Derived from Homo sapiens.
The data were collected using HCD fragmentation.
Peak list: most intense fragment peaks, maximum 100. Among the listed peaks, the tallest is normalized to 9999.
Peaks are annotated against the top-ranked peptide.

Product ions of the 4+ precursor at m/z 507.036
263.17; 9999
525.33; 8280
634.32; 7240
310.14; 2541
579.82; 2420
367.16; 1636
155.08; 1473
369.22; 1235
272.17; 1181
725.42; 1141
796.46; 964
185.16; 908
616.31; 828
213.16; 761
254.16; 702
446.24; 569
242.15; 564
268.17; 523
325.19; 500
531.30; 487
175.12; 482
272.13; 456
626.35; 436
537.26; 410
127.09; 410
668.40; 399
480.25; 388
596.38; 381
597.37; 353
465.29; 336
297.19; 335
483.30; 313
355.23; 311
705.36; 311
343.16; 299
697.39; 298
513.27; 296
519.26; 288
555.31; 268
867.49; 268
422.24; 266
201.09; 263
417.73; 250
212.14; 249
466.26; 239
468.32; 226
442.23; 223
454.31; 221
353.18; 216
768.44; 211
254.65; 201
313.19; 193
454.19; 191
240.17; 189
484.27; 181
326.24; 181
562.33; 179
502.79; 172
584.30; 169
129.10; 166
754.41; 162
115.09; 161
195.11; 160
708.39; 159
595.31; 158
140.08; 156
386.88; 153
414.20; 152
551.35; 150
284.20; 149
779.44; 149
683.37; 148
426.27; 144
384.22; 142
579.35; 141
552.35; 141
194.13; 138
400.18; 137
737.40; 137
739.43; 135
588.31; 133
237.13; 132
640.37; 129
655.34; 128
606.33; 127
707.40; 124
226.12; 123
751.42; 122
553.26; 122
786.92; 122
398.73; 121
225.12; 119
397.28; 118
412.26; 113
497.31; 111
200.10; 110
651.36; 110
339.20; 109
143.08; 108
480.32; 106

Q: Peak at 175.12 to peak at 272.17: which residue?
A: The distance between the peaks is 97.05, which fits the residue mass of proline (P), 97.05.

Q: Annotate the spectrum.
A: y4(2+) at 263.17, y4 at 525.33, internal PPD at 310.14, y11(2+) at 579.82, internal GPPD at 367.16, internal PG at 155.08, y2 at 272.17, b7 at 725.42, b8 at 796.46, a2 at 185.16, b2 at 213.16, y2-18 at 254.16, y8(2+) at 446.24, internal LQ at 242.15, internal PGL at 268.17, internal PGLG at 325.19, y10(2+) at 531.30, y1 at 175.12, internal AAE at 272.13, internal PG-28 at 127.09, b6 at 596.38, internal LLQ at 355.23, internal AAEA at 343.16, b9 at 867.49, internal PGLGP at 422.24, internal AE at 201.09, y7(2+) at 417.73, b4 at 454.31, y4-17(2+) at 254.65, internal LQA at 313.19, b3 at 326.24, y9(2+) at 502.79, internal AA-28 at 115.09, internal PP at 195.11, b7-17 at 708.39, y11(3+) at 386.88, b8-17 at 779.44, internal LLQA at 426.27, internal LQAA at 384.22, b6-17 at 579.35, internal QAAE at 400.18, internal APG at 226.12, internal QA at 200.10, internal APGL at 339.20, internal AA at 143.08

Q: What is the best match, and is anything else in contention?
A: VLLQAAEAAPGLGPPDPRPR - confident, 99%

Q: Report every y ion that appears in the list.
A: y1, y2, y4, y7, y8, y9, y10 and y11.

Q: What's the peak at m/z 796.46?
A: The ion b8 accounts for m/z 796.46: the first 8 residues (VLLQAAEA), charge 1+.